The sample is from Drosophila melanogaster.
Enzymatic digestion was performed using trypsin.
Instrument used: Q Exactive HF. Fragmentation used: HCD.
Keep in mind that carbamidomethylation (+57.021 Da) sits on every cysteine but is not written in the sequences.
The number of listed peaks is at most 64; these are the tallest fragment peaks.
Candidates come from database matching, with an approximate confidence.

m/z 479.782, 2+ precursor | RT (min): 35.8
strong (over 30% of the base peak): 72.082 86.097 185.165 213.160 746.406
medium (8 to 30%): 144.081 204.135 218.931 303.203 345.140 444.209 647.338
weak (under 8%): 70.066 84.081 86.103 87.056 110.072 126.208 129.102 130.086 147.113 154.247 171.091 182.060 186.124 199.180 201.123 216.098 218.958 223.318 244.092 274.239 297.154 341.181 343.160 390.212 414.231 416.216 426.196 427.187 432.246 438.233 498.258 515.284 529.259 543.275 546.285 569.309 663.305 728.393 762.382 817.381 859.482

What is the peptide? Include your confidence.
VIVTNEVGK (secure, 99%)

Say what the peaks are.
185.165,a2
86.097,imm. L/I
72.082,imm. V
746.406,y7
213.160,b2
647.338,y6
444.209,int(VTNE)
303.203,y3
204.135,y2
345.140,int(TNE)
546.285,y5
147.113,y1
129.102,y1-H2O
84.081,imm. K-NH3
244.092,int(NE)
130.086,y1-NH3
216.098,int(TN)
343.160,int(NEV)
432.246,y4
201.123,int(VT)
859.482,y8
414.231,y4-H2O
529.259,y5-NH3
728.393,y7-H2O
186.124,y2-H2O
87.056,imm. N

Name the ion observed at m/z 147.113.
The ion y1 accounts for m/z 147.113: the last residue (K), charge 1+.

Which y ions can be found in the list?
y1, y2, y3, y4, y5, y6, y7 and y8.

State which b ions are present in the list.
b2.